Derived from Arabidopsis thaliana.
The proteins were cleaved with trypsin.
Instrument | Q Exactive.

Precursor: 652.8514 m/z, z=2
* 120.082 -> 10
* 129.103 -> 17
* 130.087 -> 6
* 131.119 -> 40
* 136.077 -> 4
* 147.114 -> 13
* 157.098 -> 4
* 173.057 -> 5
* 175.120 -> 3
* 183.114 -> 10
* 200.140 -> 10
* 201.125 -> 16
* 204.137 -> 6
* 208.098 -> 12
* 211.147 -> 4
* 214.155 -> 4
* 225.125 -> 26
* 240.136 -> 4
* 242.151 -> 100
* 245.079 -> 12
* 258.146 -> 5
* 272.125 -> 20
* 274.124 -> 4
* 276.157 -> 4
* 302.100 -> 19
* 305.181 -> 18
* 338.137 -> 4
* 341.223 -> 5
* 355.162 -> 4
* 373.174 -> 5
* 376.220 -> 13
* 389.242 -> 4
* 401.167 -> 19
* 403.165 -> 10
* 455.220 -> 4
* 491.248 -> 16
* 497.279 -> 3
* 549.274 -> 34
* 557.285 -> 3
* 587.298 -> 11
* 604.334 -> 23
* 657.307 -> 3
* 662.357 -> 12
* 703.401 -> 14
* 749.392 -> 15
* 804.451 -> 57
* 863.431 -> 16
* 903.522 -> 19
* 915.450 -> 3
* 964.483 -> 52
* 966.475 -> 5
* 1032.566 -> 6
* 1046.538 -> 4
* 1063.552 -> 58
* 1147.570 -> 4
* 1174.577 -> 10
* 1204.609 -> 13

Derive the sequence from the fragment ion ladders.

A neutral mass of 1303.688 Da follows from the precursor at m/z 652.8514 with charge 2+.

Series: y; read from: C-terminus; start: water plus a proton (19.018):
y1 147.114: +128.096 = K
y2 276.157: +129.043 = E
y3 389.242: +113.085 = L/I
y4 549.274: +160.032 = C(+57.02)
y5 662.357: +113.083 = L/I
y6 749.392: +87.035 = S
y7 863.431: +114.039 = N
y8 964.483: +101.052 = T
y9 1063.552: +99.069 = V
Final y -> MH+: 241.14 = a gap that may be L/I + Q (this step gives no order)

The b ions, taken from the N-terminus, build up from a proton (1.007):
b2 242.151: +241.144 = a gap that may be L/I + Q (this step gives no order)
b3 341.223: +99.072 = V

These singly charged ions give only part of the sequence: [241.144]VTNSLC[+57.0215]LEK. Leu and Ile weigh the same, so both are written L.

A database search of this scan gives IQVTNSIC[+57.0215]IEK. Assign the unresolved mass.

241.144 = IQ (calculated 241.143)
Total: 1303.681 Da calculated, 1303.688 Da from the precursor.

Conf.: very strong
Explained peaks: 147.114 [y1], 276.157 [y2], 389.242 [y3], 549.274 [y4], 662.357 [y5], 749.392 [y6], 863.431 [y7], 964.483 [y8], 1063.552 [y9], 242.151 [b2], 341.223 [b3], 129.103 [y1-H2O], 130.087 [y1-NH3], 258.146 [y2-H2O], 1174.577 [y10-NH3], 587.298 [y10-H2O^2+], 225.125 [b2-NH3], 214.155 [a2], 183.114 [int(VT-H2O)], 201.125 [int(VT)], 274.124 [int(IC[+57.0215])], 403.165 [int(C[+57.0215]IE)]